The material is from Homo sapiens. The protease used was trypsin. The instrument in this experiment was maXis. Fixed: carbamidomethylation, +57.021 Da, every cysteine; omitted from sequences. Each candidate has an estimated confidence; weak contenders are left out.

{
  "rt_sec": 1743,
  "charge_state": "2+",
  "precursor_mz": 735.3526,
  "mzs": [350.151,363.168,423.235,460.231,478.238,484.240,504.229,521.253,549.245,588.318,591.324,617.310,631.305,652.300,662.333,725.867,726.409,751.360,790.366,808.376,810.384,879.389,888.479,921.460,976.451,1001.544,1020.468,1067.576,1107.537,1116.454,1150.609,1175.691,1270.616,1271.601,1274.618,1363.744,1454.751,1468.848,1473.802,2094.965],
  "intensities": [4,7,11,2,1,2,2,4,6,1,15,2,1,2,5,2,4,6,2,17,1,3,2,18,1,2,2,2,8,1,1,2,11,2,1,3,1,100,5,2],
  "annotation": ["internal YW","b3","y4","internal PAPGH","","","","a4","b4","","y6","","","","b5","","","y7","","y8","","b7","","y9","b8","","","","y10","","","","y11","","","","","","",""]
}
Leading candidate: AQYWLGCPAPGHL (prob. 99%)
Precursor error: -1.0 ppm
Cleavages seen: 8 of 12
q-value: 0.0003
Source protein: Vitronectin (VTN, P04004)
Taxon: Homo sapiens
Neutral mass: 1468.691 Da
Peptide ends: one end was not made by the enzyme